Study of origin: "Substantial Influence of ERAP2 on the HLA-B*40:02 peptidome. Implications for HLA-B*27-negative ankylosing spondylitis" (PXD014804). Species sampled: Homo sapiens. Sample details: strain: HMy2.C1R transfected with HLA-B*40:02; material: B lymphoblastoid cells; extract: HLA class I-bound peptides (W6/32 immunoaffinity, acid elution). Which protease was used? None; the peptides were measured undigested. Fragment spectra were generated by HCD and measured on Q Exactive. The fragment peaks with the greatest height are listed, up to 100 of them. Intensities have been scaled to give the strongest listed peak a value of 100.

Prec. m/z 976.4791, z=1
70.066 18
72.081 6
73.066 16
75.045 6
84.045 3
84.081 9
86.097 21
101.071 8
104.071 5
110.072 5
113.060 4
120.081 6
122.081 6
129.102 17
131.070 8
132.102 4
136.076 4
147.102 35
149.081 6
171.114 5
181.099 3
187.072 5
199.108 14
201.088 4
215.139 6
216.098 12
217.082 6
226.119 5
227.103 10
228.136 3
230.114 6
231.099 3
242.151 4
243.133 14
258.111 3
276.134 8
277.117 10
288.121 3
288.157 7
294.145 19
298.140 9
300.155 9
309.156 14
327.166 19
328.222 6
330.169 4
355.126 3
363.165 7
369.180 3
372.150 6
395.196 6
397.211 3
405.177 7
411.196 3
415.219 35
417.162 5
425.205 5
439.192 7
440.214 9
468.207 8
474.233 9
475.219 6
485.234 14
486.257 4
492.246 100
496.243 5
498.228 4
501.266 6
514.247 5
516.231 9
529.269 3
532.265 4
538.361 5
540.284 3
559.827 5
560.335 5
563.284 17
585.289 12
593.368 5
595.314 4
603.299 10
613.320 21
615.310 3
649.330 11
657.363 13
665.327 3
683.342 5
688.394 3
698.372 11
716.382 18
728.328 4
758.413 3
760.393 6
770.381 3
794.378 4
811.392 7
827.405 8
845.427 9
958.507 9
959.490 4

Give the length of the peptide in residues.
It has 9 residues.

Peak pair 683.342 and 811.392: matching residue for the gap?
The gap amounts to 128.050; the matching residue is glutamine (Q) at residue mass 128.059.

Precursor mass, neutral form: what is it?
975.472 Da, calculated as (m/z − 1.00728) × 1.

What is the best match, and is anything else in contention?
GELNAPTQF [very likely, 90%]

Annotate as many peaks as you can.
492.246: y4+; 86.097: Imm-L/I; 327.166: int. PTQ; 294.145: y2+; 70.066: Imm-P; 563.284: y5+; 309.156: int. PTQ-H2O; 485.234: b5+; 474.233: y4-H2O+; 300.155: b3+; 468.207: b5-NH3+; 101.071: Imm-Q; 276.134: y2-H2O+; 811.392: b8+; 395.196: y3+; 475.219: y4-NH3+; 120.081: Imm-F; 187.072: b2+; 683.342: b7+; 794.378: b8-NH3+; 84.045: Imm-E-H2O; 665.327: b7-H2O+